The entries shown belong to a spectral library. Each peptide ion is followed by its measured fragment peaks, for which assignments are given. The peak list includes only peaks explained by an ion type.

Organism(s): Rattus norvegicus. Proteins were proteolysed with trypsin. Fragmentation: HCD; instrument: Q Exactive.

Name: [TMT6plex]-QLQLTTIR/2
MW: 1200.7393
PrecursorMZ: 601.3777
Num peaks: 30
112.087 34 immonium R-NH3
158.092 173 y1-NH3
175.119 999 y1
187.144 160 int LT-CO
197.129 38 int LT-H2O
215.139 93 int LT
230.170 783 tag ion
242.149 127 int LQ
271.176 164 y2-NH3
288.203 95 y2
330.234 243 a1
358.228 510 b1
372.224 88 y3-NH3
389.250 38 y3
443.319 51 a2
471.312 323 b2
490.296 44 y4
571.376 55 a3
592.371 188 prec-H2O 2+
592.864 119 prec-NH3 2+
599.371 539 b3
603.380 122 y5
712.454 322 b4
731.438 183 y6
795.491 142 b5-H2O
813.502 219 b5
844.524 375 y7
896.541 181 b6-H2O
914.551 174 b6
1009.625 32 b7-H2O
ID confidence: 0.99